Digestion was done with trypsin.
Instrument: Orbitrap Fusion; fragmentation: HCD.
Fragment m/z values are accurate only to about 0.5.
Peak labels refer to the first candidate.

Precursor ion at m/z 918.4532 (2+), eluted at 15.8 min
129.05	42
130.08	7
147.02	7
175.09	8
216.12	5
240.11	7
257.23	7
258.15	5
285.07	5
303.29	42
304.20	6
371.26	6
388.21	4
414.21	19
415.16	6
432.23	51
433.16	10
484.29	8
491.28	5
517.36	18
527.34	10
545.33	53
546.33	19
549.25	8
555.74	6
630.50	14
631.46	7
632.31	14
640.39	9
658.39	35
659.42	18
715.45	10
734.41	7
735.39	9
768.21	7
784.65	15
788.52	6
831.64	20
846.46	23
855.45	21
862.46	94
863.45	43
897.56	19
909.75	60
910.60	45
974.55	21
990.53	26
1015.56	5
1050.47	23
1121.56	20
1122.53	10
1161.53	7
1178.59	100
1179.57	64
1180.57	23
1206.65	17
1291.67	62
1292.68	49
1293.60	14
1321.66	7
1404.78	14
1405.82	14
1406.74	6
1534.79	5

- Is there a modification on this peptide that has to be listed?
  The answer is no.

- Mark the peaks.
  303.29 -> y2; 549.25 -> y4; 862.46 -> y7; 990.53 -> y8; 1121.56 -> y9; 1178.59 -> y10; 1291.67 -> y11; 1404.78 -> y12; 831.64 -> y14^2; 175.09 -> b2; 432.23 -> b4; 545.33 -> b5; 658.39 -> b6; 715.45 -> b7; 846.46 -> b8; 974.55 -> b9; 1161.53 -> y10-NH3; 285.07 -> b3-H2O; 414.21 -> b4-H2O; 527.34 -> b5-H2O; 640.39 -> b6-H2O; 517.36 -> a5; 630.50 -> a6; 909.75 -> precursor-H2O^2; 433.16 -> b4 M+1; 546.33 -> b5 M+1; 659.42 -> b6 M+1; 863.45 -> y7 M+1; 1122.53 -> y9 M+1; 1179.57 -> y10 M+1; 1292.68 -> y11 M+1; 1405.82 -> y12 M+1

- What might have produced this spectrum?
  SSKEILGMQPSEMDRK - 0.99

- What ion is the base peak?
  The m/z 1178.59 peak is y10, meaning the last 10 residues (GMQPSEMDRK), charge 1+.

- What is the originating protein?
  Sickle tail protein (Skt, A2AQ25), residues 74 to 89; number of other genes with the same peptide: 1.

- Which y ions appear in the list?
  y2, y4, y7, y8, y9, y10, y11, y12 and y14.

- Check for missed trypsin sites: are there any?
  2, C-terminal to K3 and R15.